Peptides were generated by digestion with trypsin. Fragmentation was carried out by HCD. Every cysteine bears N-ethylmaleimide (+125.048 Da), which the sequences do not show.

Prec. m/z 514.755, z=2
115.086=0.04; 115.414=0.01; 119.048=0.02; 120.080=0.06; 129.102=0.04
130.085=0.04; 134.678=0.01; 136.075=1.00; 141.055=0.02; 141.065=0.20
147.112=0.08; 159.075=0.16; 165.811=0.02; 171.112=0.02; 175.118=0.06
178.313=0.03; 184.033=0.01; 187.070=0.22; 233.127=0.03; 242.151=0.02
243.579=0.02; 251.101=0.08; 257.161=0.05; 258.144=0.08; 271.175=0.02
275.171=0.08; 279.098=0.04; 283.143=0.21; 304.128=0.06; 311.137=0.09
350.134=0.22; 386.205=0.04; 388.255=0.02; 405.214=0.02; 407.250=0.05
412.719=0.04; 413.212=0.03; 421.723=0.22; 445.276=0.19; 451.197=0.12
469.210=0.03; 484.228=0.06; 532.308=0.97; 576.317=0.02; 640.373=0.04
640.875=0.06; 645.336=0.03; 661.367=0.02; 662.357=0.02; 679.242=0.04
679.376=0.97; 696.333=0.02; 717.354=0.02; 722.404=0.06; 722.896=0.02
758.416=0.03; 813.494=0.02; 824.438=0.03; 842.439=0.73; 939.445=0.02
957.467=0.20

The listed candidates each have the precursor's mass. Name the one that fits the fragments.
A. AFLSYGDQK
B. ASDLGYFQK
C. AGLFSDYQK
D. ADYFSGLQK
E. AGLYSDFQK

Candidate D: ADYFSGLQK.

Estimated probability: 0.99
Fragment assignments:
imm. F: 120.080
y1-18: 129.102
y1-17: 130.085
imm. Y: 136.075
y1: 147.112
a2: 159.075
internal GL: 171.112
b2: 187.070
internal LQ: 242.151
internal DY-28: 251.101
y2-18: 257.161
y2-17: 258.144
y2: 275.171
internal DY: 279.098
internal YF-28: 283.143
internal YF: 311.137
b3: 350.134
internal SGLQ: 386.205
y3: 388.255
internal FSGL: 405.214
y7-18(2+): 412.719
y7-17(2+): 413.212
y7(2+): 421.723
y4: 445.276
y5: 532.308
y6-18: 661.367
y6: 679.376
y7: 842.439
y8: 957.467